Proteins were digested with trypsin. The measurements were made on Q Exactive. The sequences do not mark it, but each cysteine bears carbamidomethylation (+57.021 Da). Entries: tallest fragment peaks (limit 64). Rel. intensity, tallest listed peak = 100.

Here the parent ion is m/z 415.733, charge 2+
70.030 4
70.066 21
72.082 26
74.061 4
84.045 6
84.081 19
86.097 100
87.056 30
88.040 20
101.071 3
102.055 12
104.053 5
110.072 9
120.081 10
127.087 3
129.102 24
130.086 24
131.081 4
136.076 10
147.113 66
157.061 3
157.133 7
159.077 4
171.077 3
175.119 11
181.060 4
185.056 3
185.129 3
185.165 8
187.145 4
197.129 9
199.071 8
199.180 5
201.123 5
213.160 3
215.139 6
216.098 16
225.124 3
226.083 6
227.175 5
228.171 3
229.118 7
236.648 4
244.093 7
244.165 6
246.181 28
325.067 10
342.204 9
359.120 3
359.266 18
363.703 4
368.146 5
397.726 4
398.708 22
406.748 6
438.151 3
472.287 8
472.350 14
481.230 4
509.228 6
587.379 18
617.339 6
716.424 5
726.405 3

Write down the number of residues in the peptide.
Residue count: 7.

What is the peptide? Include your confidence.
NEDILVK 99%

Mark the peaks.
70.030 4 n/a
70.066 21 n/a
72.082 26 immonium V
74.061 4 n/a
84.045 6 immonium E-H2O
84.081 19 immonium K-NH3
86.097 100 immonium L/I
87.056 30 a1
88.040 20 immonium D
101.071 3 n/a
102.055 12 immonium E
104.053 5 n/a
110.072 9 n/a
120.081 10 n/a
127.087 3 n/a
129.102 24 y1-H2O
130.086 24 y1-NH3
131.081 4 n/a
136.076 10 n/a
147.113 66 y1
157.061 3 n/a
157.133 7 n/a
159.077 4 n/a
171.077 3 n/a
175.119 11 n/a
181.060 4 n/a
185.056 3 n/a
185.129 3 n/a
185.165 8 internal LV-CO
187.145 4 n/a
197.129 9 n/a
199.071 8 n/a
199.180 5 internal IL-CO
201.123 5 internal DI-CO
213.160 3 internal LV
215.139 6 n/a
216.098 16 a2
225.124 3 n/a
226.083 6 b2-H2O
227.175 5 internal IL
228.171 3 y2-H2O
229.118 7 internal DI
236.648 4 n/a
244.093 7 b2
244.165 6 n/a
246.181 28 y2
325.067 10 n/a
342.204 9 internal DIL
359.120 3 b3
359.266 18 y3
363.703 4 n/a
368.146 5 n/a
397.726 4 n/a
398.708 22 n/a
406.748 6 n/a
438.151 3 n/a
472.287 8 n/a
472.350 14 y4
481.230 4 n/a
509.228 6 n/a
587.379 18 y5
617.339 6 n/a
716.424 5 y6
726.405 3 n/a

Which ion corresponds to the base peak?
The peak at m/z 86.097 belongs to immonium L/I, i.e. the immonium ion of leucine or isoleucine.

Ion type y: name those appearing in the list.
y1, y2, y3, y4, y5 and y6.